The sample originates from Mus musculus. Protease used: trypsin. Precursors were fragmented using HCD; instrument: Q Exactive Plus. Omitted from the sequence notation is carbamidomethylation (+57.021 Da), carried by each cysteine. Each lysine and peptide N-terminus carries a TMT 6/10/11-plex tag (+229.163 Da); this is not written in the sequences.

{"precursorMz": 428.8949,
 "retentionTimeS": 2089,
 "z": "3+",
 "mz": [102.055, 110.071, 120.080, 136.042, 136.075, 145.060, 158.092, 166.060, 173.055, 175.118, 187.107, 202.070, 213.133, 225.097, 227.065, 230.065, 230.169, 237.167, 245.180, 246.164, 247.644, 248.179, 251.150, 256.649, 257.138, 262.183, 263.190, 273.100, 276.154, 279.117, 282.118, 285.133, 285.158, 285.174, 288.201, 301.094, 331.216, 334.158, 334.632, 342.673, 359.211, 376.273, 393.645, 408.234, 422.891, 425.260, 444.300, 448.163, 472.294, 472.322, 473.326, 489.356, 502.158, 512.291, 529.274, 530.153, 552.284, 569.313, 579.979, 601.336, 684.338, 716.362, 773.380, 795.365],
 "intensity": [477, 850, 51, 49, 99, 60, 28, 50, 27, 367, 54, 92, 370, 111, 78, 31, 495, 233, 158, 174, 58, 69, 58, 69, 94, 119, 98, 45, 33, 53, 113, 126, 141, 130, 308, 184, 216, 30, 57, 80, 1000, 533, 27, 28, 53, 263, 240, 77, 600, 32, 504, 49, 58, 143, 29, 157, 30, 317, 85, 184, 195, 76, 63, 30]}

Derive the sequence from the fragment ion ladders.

Converting the precursor at m/z 428.8949 (3+) to neutral mass gives 1283.663 Da.

Reading the y ions from the C-terminus, with water plus a proton (19.018) as the start:
y1 175.118: +156.100 = R
y2 288.201: +113.083 = L/I
y3 425.260: +137.059 = H
y4 512.291: +87.031 = S
y5 569.313: +57.022 = G
y6 684.338: +115.025 = perhaps D
Step from the final y ion to the whole peptide (MH+): 600.33 = an unresolved gap

For the b series, read from the N-terminus and start from a proton (1.007):
b1 359.211: +358.204 = E with the terminal +229.16
b2 472.294: +113.083 = L/I
b3 601.336: +129.042 = E
b4 716.362: +115.026 = perhaps D
b5 773.380: +57.018 = G

The steps fix ELE[gap 115.026]GSHLR, where a mass stands for residues that they leave open. L = Leu or Ile.

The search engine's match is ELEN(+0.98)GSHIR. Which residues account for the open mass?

115.026 Da is N(+0.98), whose residues add up to 115.027.
Whole peptide: calculated 1283.667 Da, measured 1283.663.

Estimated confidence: 0.99
Peak annotations: b1 = 359.211 | immonium H = 110.071 | b2 = 472.294 | whole tag = 230.169 | immonium E = 102.055 | y3(2+) = 213.133 | y1 = 175.118 | y5 = 569.313 | y2 = 288.201 | y3 = 425.260 | a2 = 444.300 | a1 = 331.216 | y6 = 684.338 | b3 = 601.336 | y4 = 512.291 | y5(2+) = 285.158 | GSH internal = 282.118 | SH internal = 225.097 | y6(2+) = 342.673 | b4 = 716.362 | y4(2+) = 256.649 | b5 = 773.380 | GS internal = 145.060 | y4-18(2+) = 247.644 | HI internal = 251.150 | precursor-18(3+) = 422.891 | y5-18(2+) = 276.154 | y7-18 = 795.365 | y5-17 = 552.284 | y6-17(2+) = 334.158 | y3-17 = 408.234 | y1-17 = 158.092 | N(+0.98)G internal = 173.055